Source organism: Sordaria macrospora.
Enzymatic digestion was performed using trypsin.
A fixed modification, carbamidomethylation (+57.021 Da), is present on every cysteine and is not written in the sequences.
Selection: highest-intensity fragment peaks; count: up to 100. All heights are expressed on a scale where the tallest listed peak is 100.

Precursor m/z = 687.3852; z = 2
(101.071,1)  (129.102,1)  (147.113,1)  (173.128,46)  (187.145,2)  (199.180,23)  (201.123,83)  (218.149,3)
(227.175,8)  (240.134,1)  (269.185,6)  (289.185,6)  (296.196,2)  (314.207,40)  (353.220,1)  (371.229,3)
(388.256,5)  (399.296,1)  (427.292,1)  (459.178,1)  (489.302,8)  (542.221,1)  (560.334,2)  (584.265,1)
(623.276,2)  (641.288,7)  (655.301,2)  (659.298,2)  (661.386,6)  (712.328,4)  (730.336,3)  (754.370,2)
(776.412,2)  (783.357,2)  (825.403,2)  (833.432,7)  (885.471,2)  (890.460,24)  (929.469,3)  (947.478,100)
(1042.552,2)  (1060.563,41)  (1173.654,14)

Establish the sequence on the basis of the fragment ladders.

Precursor neutral mass is 1372.756 Da (m/z 687.3852, charge state 2+).

Reading from the C-terminal end, the y series starts at water plus a proton (19.018):
y1 147.113: +128.095 = K
y2 218.149: +71.036 = A
y3 289.185: +71.036 = A
y4 388.256: +99.071 = V
y5 489.302: +101.046 = T
y6 560.334: +71.032 = A
y7 661.386: +101.052 = T
y8 776.412: +115.026 = D
y9 833.432: +57.020 = G
y10 890.460: +57.028 = G
y11 947.478: +57.018 = G
y12 1060.563: +113.085 = L/I
y13 1173.654: +113.091 = L/I
End of the y ladder to MH+: 200.11 = perhaps L/I + S, or T + V (order unknown)

b ladder (N-terminus first), start = proton (1.007):
b2 201.123: +200.116 = perhaps L/I + S, or T + V (order unknown)
b3 314.207: +113.084 = L/I
b4 427.292: +113.085 = L/I
b 885.471: +458.179 = an unassigned stretch

Result: <200.116>LLGGGDTATVAAK, incomplete where a mass is shown. L is written for L/I.

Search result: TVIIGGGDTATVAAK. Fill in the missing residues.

200.116: TV, 200.116 by calculation
Whole peptide: calculated 1372.756 Da, measured 1372.756.

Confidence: confident
Assigned peaks: 129.102 [y1-18]; 147.113 [y1]; 173.128 [a2]; 199.180 [internal-II-28]; 201.123 [b2]; 218.149 [y2]; 227.175 [internal-II]; 289.185 [y3]; 296.196 [b3-18]; 314.207 [b3]; 371.229 [y4-17]; 388.256 [y4]; 399.296 [a4]; 427.292 [b4]; 489.302 [y5]; 560.334 [y6]; 661.386 [y7]; 776.412 [y8]; 833.432 [y9]; 885.471 [b10]; 890.460 [y10]; 929.469 [y11-18]; 947.478 [y11]; 1042.552 [y12-18]; 1060.563 [y12]; 1173.654 [y13]